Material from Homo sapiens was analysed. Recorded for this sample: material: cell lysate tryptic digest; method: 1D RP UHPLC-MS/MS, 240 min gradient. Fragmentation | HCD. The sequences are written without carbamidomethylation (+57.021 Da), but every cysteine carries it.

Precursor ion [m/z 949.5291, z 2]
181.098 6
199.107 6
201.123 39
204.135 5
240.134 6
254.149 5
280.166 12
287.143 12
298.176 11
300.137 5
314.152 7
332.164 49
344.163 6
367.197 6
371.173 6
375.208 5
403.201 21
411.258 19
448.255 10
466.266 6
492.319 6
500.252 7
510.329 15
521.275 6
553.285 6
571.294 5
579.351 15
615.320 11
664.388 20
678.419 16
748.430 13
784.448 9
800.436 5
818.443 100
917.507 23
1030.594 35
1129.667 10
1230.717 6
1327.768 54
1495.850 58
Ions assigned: 818.443 -> y8, 1495.850 -> y15, 1327.768 -> y13, 332.164 -> b3, 201.123 -> b2, 1030.594 -> y10, 917.507 -> y9, 403.201 -> b4, 664.388 -> y13²⁺, 411.258 -> internal PTVL, 510.329 -> internal PTVLV, 579.351 -> internal PAPTVL, 748.430 -> y15²⁺, 280.166 -> internal PTV-H2O, 298.176 -> internal PTV, 615.320 -> internal PTVSMV, 1129.667 -> y11, 500.252 -> b5, 314.152 -> b3-H2O, 521.275 -> y5, 199.107 -> internal PT, 367.197 -> internal PAPT, 553.285 -> b6-H2O, 466.266 -> internal PAPTV, 181.098 -> internal PT-H2O, 1230.717 -> y12, 371.173 -> internal MAPA, 240.134 -> internal APA, 300.137 -> internal MAP, 800.436 -> y8-H2O, 204.135 -> y2, 571.294 -> b6, 375.208 -> a4
Candidates, best first: {"SIMAPAPTVLVPTVSMVGK": 0.99}
Theoretical neutral mass: 1897.0417 Da
Matched intensity: 90%
Backbone bonds with an ion: 12 of 18